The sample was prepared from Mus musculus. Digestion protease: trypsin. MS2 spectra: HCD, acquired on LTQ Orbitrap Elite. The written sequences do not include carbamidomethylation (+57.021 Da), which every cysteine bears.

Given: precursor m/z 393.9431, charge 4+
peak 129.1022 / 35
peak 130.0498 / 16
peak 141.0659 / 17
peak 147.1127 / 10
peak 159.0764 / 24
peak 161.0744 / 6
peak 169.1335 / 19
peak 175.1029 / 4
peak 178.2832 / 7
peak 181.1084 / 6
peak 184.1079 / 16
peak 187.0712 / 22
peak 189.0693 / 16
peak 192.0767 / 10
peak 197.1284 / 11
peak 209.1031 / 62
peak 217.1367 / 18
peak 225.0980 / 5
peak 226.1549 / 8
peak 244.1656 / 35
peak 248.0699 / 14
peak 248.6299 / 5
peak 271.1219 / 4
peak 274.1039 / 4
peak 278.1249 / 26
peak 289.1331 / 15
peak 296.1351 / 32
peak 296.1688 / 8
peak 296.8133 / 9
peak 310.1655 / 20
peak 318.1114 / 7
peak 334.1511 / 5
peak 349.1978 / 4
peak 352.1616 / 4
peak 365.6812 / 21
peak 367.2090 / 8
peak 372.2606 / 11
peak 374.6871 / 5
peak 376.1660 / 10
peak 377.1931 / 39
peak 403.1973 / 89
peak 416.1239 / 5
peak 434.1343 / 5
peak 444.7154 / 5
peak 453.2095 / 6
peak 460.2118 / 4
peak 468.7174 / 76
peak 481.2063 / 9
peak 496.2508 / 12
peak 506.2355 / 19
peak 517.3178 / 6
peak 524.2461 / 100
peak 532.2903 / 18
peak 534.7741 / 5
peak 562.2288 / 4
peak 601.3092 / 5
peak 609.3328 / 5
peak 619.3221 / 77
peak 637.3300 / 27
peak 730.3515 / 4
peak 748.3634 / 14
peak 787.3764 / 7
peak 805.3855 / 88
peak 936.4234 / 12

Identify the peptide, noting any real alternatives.
AHSVEIMGESCKPK (confidence 99%)

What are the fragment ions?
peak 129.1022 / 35 [y1-18]
peak 130.0498 / 16 [n/a]
peak 141.0659 / 17 [n/a]
peak 147.1127 / 10 [y1]
peak 159.0764 / 24 [GE-28 internal]
peak 161.0744 / 6 [MG-28 internal]
peak 169.1335 / 19 [n/a]
peak 175.1029 / 4 [n/a]
peak 178.2832 / 7 [n/a]
peak 181.1084 / 6 [a2]
peak 184.1079 / 16 [n/a]
peak 187.0712 / 22 [GE internal]
peak 189.0693 / 16 [MG internal]
peak 192.0767 / 10 [n/a]
peak 197.1284 / 11 [n/a]
peak 209.1031 / 62 [b2]
peak 217.1367 / 18 [n/a]
peak 225.0980 / 5 [HS internal]
peak 226.1549 / 8 [y2-18]
peak 244.1656 / 35 [y2]
peak 248.0699 / 14 [SC internal]
peak 248.6299 / 5 [n/a]
peak 271.1219 / 4 [n/a]
peak 274.1039 / 4 [GES internal]
peak 278.1249 / 26 [b3-18]
peak 289.1331 / 15 [CK internal]
peak 296.1351 / 32 [b3]
peak 296.1688 / 8 [n/a]
peak 296.8133 / 9 [n/a]
peak 310.1655 / 20 [y5^2]
peak 318.1114 / 7 [MGE internal]
peak 334.1511 / 5 [n/a]
peak 349.1978 / 4 [n/a]
peak 352.1616 / 4 [n/a]
peak 365.6812 / 21 [y6-18^2]
peak 367.2090 / 8 [n/a]
peak 372.2606 / 11 [y3]
peak 374.6871 / 5 [y6^2]
peak 376.1660 / 10 [SCK internal]
peak 377.1931 / 39 [b4-18]
peak 403.1973 / 89 [y7^2]
peak 416.1239 / 5 [n/a]
peak 434.1343 / 5 [GESC internal]
peak 444.7154 / 5 [n/a]
peak 453.2095 / 6 [HSVE internal]
peak 460.2118 / 4 [n/a]
peak 468.7174 / 76 [y8^2]
peak 481.2063 / 9 [n/a]
peak 496.2508 / 12 [a5]
peak 506.2355 / 19 [b5-18]
peak 517.3178 / 6 [n/a]
peak 524.2461 / 100 [b5]
peak 532.2903 / 18 [y4]
peak 534.7741 / 5 [n/a]
peak 562.2288 / 4 [n/a]
peak 601.3092 / 5 [y5-18]
peak 609.3328 / 5 [a6]
peak 619.3221 / 77 [y5]
peak 637.3300 / 27 [b6]
peak 730.3515 / 4 [y6-18]
peak 748.3634 / 14 [y6]
peak 787.3764 / 7 [y7-18]
peak 805.3855 / 88 [y7]
peak 936.4234 / 12 [y8]

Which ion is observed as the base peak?
The peak at m/z 524.2461 is assigned to b5, which represents the first 5 residues (AHSVE), charge 1+.

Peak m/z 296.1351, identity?
The signal at m/z 296.1351 is annotated b3: the first 3 residues (AHS), charge 1+.

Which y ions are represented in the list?
y1, y2, y3, y4, y5, y6, y7 and y8.

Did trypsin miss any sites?
None present.